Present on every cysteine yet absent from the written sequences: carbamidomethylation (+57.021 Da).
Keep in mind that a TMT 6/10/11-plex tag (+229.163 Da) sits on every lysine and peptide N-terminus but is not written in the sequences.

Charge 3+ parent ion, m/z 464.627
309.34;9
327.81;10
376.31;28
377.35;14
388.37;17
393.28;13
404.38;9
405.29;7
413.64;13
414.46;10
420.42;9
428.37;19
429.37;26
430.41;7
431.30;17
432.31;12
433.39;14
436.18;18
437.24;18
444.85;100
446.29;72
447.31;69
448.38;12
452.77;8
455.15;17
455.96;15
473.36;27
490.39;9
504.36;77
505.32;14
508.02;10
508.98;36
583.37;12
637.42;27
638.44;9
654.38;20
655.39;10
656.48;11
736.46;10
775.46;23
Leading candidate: FGVELIGAK [99%]
PTMs: only the fixed ones
Chemical formula: C60[13C]8H112N12[15N]2O16
Share of listed intensity explained: 49%
Bond coverage: 4 of 8
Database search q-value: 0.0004
Observed mass: 1390.859 Da
Peak labels:
m/z 444.85: b6^2
m/z 504.36: y3
m/z 447.31: y2
m/z 508.98: b8^2
m/z 376.31: y1
m/z 473.36: b7^2
m/z 429.37: y2-H2O
m/z 775.46: b5
m/z 388.37: b5^2
m/z 448.38: y2+i
m/z 309.34: y4^2

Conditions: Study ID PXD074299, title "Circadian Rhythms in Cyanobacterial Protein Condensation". Origin (species): Synechococcus elongatus PCC 7942 = FACHB-805. The study asks how the circadian clock controls glycogen metabolism in the cyanobacterium Synechococcus elongatus PCC 7942, focusing on rhythmic condensation of glycogen synthase GlgA. Cells collected at dawn and dusk were separated into insoluble pellet and soluble supernatant fractions, and their proteomes were compared by TMT-labelled quantitative proteomics. Sample details: strain: PCC 7942; time: dusk; extract: soluble supernatant fraction. Proteins were digested with trypsin. Instrument used: Orbitrap Fusion Lumos. Fragmentation used: CID. The fragment scans are low resolution (about ±0.5 m/z).